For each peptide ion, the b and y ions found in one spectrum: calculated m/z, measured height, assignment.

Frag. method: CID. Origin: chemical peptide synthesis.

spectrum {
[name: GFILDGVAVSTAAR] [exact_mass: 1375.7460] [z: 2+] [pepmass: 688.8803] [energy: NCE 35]
205.097;16 [b2] / 246.156;75 [y2] /
317.193;118 [y3] / 318.181;195 [b3] /
338.193;4 [y7^2] / 387.727;5 [y8^2] /
416.238;5 [y9^2] / 418.241;449 [y4] /
431.265;104 [b4] / 505.273;1000 [y5] /
530.293;75 [y11^2] / 546.292;186 [b5] /
586.835;101 [y12^2] / 603.314;66 [b6] /
604.341;627 [y6] / 660.370;26 [y13^2] /
675.378;958 [y7] / 702.382;446 [b7] /
773.419;467 [b8] / 774.447;280 [y8] /
831.468;486 [y9] / 872.488;831 [b9] /
946.495;448 [y10] / 959.520;360 [b10] /
1059.579;253 [y11] / 1060.567;149 [b11] /
1131.604;91 [b12] / 1172.663;17 [y12] /
1202.642;61 [b13] / 1319.732;1 [y13]
}

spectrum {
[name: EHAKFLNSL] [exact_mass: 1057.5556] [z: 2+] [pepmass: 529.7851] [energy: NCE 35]
219.134;127 [y2] / 267.109;59 [b2] /
307.158;3 [b5^2] / 333.177;65 [y3] /
338.146;34 [b3] / 361.216;7 [y6^2] /
446.261;171 [y4] / 464.238;1000 [b8^2] /
465.264;198 [y8^2] / 466.241;74 [b4] /
593.329;37 [y5] / 613.309;14 [b5] /
721.424;77 [y6] / 726.393;38 [b6] /
792.461;186 [y7] / 840.436;55 [b7] /
927.468;47 [b8] / 929.520;7 [y8]
}

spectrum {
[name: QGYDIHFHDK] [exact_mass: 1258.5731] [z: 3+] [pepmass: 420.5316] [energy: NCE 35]
147.113;41 [y1] / 186.087;5 [b2] /
200.103;4 [y3^2] / 262.140;29 [y2] /
273.637;22 [y4^2] / 342.167;147 [y5^2] /
349.151;26 [b3] / 357.664;13 [b6^2] /
398.709;1000 [y6^2] / 399.199;466 [y3] /
431.198;3 [b7^2] / 456.222;167 [y7^2] /
464.178;114 [b4] / 499.728;4 [b8^2] /
537.754;84 [y8^2] / 546.267;55 [y4] /
557.241;137 [b9^2] / 566.265;74 [y9^2] /
577.262;3 [b5] / 683.326;6 [y5] /
714.321;2 [b6] / 796.410;2 [y6]
}

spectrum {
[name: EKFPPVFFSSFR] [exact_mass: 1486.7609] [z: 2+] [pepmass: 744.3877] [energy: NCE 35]
258.145;67 [b2] / 322.187;4 [y2] /
405.213;356 [b3] / 409.219;10 [y3] /
423.231;2 [b7^2] / 445.232;5 [y7^2] /
493.758;38 [y8^2] / 496.251;36 [y4] /
502.266;23 [b4] / 542.285;953 [y9^2] /
583.798;8 [b10^2] / 599.319;13 [b5] /
615.819;200 [y10^2] / 643.320;55 [y5] /
657.332;14 [b11^2] / 698.387;55 [b6] /
790.388;102 [y6] / 845.456;10 [b7] /
889.457;21 [y7] / 986.509;169 [y8] /
992.524;8 [b8] / 1079.556;9 [b9] /
1083.562;1000 [y9] / 1166.588;1 [b10] /
1230.631;309 [y10] / 1313.656;10 [b11] /
1358.726;10 [y11]
}

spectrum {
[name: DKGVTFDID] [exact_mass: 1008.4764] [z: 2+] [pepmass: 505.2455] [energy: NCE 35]
200.613;1 [b4^2] / 244.129;38 [b2] /
247.129;130 [y2] / 251.137;2 [b5^2] /
301.151;4 [b3] / 362.156;136 [y3] /
382.185;116 [b7^2] / 400.219;1000 [b4] /
438.727;503 [b8^2] / 447.732;9 [y8^2] /
501.267;1 [b5] / 509.224;1 [y4] /
610.272;972 [y5] / 648.335;271 [b6] /
709.340;7 [y6] / 763.362;421 [b7] /
766.362;89 [y7] / 876.446;635 [b8] /
894.457;1 [y8]
}